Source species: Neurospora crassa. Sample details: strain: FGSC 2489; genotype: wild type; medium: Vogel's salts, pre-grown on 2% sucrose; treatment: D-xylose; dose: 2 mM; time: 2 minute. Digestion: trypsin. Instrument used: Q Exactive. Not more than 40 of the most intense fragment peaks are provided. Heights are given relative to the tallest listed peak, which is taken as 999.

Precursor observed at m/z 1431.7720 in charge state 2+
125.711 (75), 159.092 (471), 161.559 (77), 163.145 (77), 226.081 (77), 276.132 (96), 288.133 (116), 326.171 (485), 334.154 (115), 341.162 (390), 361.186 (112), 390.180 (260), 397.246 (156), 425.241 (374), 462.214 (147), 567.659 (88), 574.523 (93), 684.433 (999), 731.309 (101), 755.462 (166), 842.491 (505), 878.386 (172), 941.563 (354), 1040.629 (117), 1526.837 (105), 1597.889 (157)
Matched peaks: {"y6": 684.433, "y7 +A": 755.462, "y8 +S": 842.491, "y9 +V": 941.563, "y10 +V": 1040.629, "y17": 1597.889, "b3-H2O": 341.162, "b6-NH3": 731.309, "b7-NH3": 878.386, "internal FQ": 276.132, "internal TW": 288.133, "internal PLD": 326.171, "internal WF": 334.154, "internal NFV": 361.186, "internal WFQ": 462.214, "imm W": 159.092}
Sequence: ATWFQNFVASIAGASASLVVSAPLDVIK (confidence 60%)
Measured neutral mass: 2861.529 Da